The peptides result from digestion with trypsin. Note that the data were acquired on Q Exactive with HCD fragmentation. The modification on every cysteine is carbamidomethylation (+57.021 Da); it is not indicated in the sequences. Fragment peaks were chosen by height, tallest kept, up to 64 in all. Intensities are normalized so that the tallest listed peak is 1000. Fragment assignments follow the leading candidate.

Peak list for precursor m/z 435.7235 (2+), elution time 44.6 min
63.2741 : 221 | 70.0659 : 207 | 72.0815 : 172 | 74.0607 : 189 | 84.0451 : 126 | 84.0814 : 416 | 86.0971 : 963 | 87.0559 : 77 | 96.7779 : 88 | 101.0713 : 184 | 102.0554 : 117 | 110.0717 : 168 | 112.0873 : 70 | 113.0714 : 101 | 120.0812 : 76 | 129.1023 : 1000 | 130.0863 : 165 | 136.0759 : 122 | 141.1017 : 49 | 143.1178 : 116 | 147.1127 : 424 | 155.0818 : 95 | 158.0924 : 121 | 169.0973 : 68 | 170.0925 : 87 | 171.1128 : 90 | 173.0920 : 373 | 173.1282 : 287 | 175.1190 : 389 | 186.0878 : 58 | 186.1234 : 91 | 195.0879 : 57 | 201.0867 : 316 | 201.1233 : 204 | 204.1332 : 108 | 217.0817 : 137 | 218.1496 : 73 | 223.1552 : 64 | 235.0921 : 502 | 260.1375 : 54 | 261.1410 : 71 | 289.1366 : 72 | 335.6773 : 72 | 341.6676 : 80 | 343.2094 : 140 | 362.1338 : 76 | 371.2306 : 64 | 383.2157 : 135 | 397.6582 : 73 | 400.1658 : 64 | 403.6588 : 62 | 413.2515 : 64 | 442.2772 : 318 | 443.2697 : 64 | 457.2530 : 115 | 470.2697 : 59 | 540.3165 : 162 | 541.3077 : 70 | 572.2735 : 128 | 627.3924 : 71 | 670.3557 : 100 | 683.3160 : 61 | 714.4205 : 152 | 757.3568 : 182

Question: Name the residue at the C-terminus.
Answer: Residue: arginine (R).

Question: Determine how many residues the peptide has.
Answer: A total of 8 residues.

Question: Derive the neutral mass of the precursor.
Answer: Using (m/z − 1.00728) × 2, the mass is 869.432 Da.

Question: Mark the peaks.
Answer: 86.0971: immonium L/I, 175.1190: y1, 70.0659: immonium P, 101.0713: immonium Q, 757.3568: y7, 343.2094: y3, 572.2735: y5, 84.0451: immonium Q-NH3, 158.0924: y1-NH3, 143.1178: a2, 457.2530: y4, 171.1128: b2, 341.6676: y6-H2O++, 87.0559: immonium N, 112.0873: immonium R-NH3, 683.3160: y6-NH3

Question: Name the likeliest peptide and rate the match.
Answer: LGQDNPAR
Confidence: probable, 95%